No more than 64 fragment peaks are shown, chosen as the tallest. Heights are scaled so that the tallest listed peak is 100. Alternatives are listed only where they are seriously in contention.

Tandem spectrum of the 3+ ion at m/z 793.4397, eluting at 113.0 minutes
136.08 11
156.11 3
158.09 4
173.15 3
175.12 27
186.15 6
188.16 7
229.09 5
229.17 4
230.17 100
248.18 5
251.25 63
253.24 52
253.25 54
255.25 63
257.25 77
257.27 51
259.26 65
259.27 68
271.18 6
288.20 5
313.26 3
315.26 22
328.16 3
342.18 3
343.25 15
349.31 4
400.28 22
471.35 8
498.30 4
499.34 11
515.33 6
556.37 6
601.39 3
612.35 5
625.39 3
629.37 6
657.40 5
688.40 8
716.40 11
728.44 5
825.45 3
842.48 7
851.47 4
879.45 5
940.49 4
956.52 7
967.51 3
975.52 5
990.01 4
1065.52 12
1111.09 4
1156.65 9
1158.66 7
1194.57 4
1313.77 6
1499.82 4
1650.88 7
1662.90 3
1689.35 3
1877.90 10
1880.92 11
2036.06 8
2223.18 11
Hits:
1. (tmt)-IGVGC(cam)YADK(tmt)NNVNNIIR [confident, 99%]
PTMs: a TMT 6/10/11-plex tag on the N-terminus, carbamidomethylation on C5 and a TMT 6/10/11-plex tag on K9; Molecular formula: C97[13C]8H174N28[15N]2O30S; Mass error: +1.3 ppm; Precursor neutral mass: 2377.297 Da; Order not shown by the fragments: A7-D8, N14-I15
Peak labels:
175.12 y1 +R
288.20 y2 +I
515.33 y4 +NI
629.37 y5 +N
728.44 y6 +V
842.48 y7 +N
956.52 y8 +N
1313.77 y9 +K(tmt)
657.40 y9²⁺
1499.82 y11 +AD
1662.90 y12 +Y
940.49 y14²⁺ +GC(cam)
990.01 y15²⁺ +V
2036.06 y16 +G
343.25 b1 +(tmt)-I
400.28 b2 +G
499.34 b3 +V
556.37 b4 +G
716.40 b5 +C(cam)
879.45 b6 +Y
1065.52 b8 +AD
1650.88 b11 +K(tmt)NN
158.09 y1-NH3
271.18 y2-NH3
498.30 y4-NH3
612.35 y5-NH3
825.45 y7-NH3
315.26 a1
471.35 a3
688.40 a5
851.47 a6
328.16 int(NNV)
342.18 int(NNI)
136.08 Y immonium
230.17 whole tag

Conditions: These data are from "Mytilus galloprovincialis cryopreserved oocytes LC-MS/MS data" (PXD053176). Taxon: Mytilus galloprovincialis. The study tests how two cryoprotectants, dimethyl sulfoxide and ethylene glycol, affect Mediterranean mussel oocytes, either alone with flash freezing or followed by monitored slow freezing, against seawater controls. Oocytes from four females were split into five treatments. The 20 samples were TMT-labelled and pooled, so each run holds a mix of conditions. The sample: material: oocytes; multiplexed conditions: seawater control, DMSO 1.5 M, ethylene glycol 1.5 M, each cryoprotectant with flash freezing or monitored slow freezing; fraction: 7. Proteins were digested with trypsin. The mass spectrometer was LTQ Orbitrap Elite.